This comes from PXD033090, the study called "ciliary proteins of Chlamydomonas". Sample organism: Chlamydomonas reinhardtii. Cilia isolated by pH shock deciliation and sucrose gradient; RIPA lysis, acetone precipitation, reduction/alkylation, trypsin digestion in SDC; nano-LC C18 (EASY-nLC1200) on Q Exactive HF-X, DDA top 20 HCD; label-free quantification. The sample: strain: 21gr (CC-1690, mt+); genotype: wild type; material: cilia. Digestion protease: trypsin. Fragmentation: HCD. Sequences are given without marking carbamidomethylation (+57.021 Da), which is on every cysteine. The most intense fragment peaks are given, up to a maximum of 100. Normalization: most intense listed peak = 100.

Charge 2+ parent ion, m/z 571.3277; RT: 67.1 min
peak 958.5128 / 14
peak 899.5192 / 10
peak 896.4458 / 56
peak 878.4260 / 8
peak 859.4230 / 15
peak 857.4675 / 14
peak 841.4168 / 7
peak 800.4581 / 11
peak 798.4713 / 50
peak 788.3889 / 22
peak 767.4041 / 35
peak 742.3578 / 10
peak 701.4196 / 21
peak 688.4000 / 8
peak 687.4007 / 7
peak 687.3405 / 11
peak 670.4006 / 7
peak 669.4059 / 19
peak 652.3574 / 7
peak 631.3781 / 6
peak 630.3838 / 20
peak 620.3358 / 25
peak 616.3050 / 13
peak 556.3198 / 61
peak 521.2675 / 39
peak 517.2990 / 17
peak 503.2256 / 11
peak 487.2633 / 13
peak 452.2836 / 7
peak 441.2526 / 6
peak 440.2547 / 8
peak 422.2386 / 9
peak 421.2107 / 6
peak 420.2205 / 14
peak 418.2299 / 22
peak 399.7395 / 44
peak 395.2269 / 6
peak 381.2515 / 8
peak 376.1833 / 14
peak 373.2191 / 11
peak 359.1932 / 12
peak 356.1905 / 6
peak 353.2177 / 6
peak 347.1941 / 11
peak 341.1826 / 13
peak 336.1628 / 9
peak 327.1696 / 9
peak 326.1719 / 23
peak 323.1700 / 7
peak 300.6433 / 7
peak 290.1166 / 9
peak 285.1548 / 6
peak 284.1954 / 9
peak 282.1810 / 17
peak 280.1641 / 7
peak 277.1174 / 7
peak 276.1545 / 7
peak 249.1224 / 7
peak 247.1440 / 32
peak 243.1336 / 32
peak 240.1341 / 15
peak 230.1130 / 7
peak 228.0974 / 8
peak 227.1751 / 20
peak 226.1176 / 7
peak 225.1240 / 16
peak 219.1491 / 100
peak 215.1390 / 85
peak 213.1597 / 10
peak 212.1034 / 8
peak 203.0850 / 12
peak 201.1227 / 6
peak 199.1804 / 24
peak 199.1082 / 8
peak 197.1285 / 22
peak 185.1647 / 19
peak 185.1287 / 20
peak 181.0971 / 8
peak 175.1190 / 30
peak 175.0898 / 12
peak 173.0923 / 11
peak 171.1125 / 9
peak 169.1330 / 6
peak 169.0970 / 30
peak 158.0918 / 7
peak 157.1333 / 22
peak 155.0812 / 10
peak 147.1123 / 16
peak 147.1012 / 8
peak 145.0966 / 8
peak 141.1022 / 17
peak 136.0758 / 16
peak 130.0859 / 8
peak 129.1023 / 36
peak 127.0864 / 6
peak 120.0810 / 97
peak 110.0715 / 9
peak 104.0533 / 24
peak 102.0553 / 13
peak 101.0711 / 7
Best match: ELTPALVAAEK
Posterior probability: 99%
Mods: none | Molecular formula: C51H88N12O17 | Theoretical neutral mass: 1140.6390 Da | Explained intensity: 27% | From protein: Deleted in lung and esophageal cancer protein 1 Ig-like domain-containing protein (CHLRE_06g296850v5, A0A2K3DQM4) | Taxon: Chlamydomonas reinhardtii | Stretches of unproven order: E1-L2
Peak assignments: 215.1390 -> a2 | 798.4713 -> y8 | 399.7395 -> y8^2+ | 129.1023 -> y1-H2O | 243.1336 -> b2 | 326.1719 -> b3-H2O | 418.2299 -> y4 | 701.4196 -> y7 | 630.3838 -> y6 | 282.1810 -> int(PAL) | 517.2990 -> y5 | 225.1240 -> b2-H2O | 147.1123 -> y1 | 102.0553 -> a1 | 347.1941 -> y3 | 899.5192 -> y9 | 284.1954 -> int(ALV) | 381.2515 -> int(PALV) | 130.0859 -> y1-NH3 | 276.1545 -> y2 | 452.2836 -> int(PALVA)
Likely interfering peptide: MAATQPAALATAENPTR, charge 3, m/z 571.96; its peaks: 175.1190 -> y1 | 203.0850 -> b2 | 373.2191 -> y3 | 487.2633 -> y4 | 503.2256 -> b5 | 616.3050 -> y5 | 687.3405 -> y6 | 742.3578 -> b8 | 788.3889 -> y7 | 859.4230 -> y8